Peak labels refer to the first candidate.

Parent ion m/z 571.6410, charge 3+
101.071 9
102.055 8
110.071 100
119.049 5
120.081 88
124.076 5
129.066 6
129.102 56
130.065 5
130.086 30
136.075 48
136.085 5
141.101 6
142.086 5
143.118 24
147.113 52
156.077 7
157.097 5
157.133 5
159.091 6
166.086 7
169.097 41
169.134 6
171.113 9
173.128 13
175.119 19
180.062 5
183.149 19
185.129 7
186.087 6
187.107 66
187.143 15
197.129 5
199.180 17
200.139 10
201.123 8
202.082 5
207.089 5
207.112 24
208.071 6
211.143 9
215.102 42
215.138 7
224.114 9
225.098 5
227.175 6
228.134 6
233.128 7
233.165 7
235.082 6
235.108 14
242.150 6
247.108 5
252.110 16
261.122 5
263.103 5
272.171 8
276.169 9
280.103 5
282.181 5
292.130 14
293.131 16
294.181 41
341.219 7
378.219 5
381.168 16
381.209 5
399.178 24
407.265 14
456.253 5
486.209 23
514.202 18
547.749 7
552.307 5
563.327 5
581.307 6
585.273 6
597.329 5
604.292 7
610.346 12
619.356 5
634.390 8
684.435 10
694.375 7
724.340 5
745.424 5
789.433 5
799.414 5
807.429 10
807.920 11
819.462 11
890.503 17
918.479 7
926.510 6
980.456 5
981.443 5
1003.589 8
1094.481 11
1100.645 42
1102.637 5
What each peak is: y1 147.113, y2 294.181, y3 407.265, y5 634.390, y8 890.503, y9 1003.589, y10 1100.645, y11(2+) 619.356, y14(2+) 807.429, b2 215.102, y1-H2O 129.102, y1-NH3 130.086, y2-H2O 276.169, y6-NH3 745.424, a2 187.107, internal LAG 242.150, internal PLA 282.181, internal NIL 341.219, internal FNH 399.178, internal DFNH 514.202, internal PLAGQN 581.307, Q immonium 101.071, H immonium 110.071, F immonium 120.081
Best hit: VDFNHPLAGQNILFK [confident, 99%]
PTMs: none
Cleavages seen: 10 of 14
Observed mass: 1711.901 Da

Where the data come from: Proteolysis was carried out with trypsin. For these measurements the instrument was Q Exactive and fragmentation was done by HCD.